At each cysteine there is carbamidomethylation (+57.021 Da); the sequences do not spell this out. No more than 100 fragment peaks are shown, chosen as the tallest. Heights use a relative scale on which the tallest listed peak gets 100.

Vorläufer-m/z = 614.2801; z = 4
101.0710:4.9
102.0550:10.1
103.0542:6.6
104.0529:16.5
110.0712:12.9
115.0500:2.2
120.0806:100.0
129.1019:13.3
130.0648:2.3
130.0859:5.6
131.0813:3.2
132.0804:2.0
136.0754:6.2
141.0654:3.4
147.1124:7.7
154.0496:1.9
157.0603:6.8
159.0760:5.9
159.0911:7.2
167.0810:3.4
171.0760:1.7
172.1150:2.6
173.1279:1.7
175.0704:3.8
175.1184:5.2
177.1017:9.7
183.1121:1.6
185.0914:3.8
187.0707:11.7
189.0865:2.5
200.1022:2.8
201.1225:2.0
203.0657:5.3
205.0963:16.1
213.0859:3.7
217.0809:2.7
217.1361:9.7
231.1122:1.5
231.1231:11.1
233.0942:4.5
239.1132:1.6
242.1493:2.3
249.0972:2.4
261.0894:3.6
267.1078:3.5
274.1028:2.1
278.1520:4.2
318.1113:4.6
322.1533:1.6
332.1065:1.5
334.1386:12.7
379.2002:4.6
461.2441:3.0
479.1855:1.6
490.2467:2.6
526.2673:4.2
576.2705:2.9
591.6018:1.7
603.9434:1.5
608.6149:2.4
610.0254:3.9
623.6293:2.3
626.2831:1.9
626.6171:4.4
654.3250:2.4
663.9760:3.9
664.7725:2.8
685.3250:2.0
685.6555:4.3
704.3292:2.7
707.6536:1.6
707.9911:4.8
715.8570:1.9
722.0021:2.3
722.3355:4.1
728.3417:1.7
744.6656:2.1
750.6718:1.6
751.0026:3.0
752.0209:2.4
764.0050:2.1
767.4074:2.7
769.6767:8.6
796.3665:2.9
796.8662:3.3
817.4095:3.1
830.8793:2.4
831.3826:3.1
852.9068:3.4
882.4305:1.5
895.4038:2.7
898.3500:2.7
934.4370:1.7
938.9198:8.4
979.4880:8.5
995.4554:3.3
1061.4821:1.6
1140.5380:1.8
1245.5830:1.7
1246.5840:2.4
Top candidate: FGEMLSEDDGKHEPDLQFTMK
Match probability: 0.99
Formula: C106H160N26O37S2 | Calculated mass: 2453.0879 Da | Precursor error: +1.4 ppm | Intensity explained: 69% | Measured neutral mass: 2453.091 Da | Residues the ladder does not order: G10-K11, H12-E13
Interpreted peaks:
| m/z | ion |
|---|---|
| 101.0710 | imm Q |
| 102.0550 | imm E |
| 104.0529 | imm M |
| 110.0712 | imm H |
| 120.0806 | imm F |
| 129.1019 | y1-H2O+ |
| 130.0859 | y1-NH3+ |
| 147.1124 | y1+ |
| 159.0760 | int(GE-CO) |
| 173.1279 | int(LS-CO) |
| 177.1017 | a2+ |
| 183.1121 | int(LS-H2O) |
| 185.0914 | int(PD-CO) |
| 187.0707 | int(GE) |
| 189.0865 | int(SE-CO) |
| 201.1225 | int(LS) |
| 205.0963 | b2+ |
| 213.0859 | int(PD) |
| 217.0809 | int(SE) |
| 233.0942 | int(TM) |
| 239.1132 | int(HE-CO) |
| 242.1493 | int(LQ) |
| 249.0972 | int(HE-H2O) |
| 261.0894 | int(EM) |
| 267.1078 | int(HE) |
| 278.1520 | y2+ |
| 318.1113 | int(GEM) |
| 332.1065 | int(SED) |
| 334.1386 | b3+ |
| 379.2002 | y3+ |
| 479.1855 | int(HEPD) |
| 490.2467 | y8++ |
| 526.2673 | y4+ |
| 610.0254 | p-NH3++++ |
| 626.2831 | y16+++ |
| 654.3250 | y5+ |
| 663.9760 | y17+++ |
| 664.7725 | b12-H2O++ |
| 707.6536 | y18+++ |
| 715.8570 | y12++ |
| 750.6718 | y19+++ |
| 751.0026 | y19+++ isotope |
| 767.4074 | y6+ |
| 769.6767 | y20+++ |
| 830.8793 | y14++ |
| 831.3826 | y14++ isotope |
| 882.4305 | y7+ |
| 895.4038 | y15++ |
| 938.9198 | y16++ |
| 979.4880 | y8+ |
| 995.4554 | y17++ |
| 1245.5830 | y10+ |
| 1246.5840 | y10+ isotope |

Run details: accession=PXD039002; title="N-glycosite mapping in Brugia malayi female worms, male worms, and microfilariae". Species: Brugia malayi. Experimental condition: material: whole worms; time: adult male; treatment: PNGase F deglycosylation in 18O water; extract: total tryptic peptides (no enrichment). For digestion, trypsin was used. Spectrometer: Q Exactive.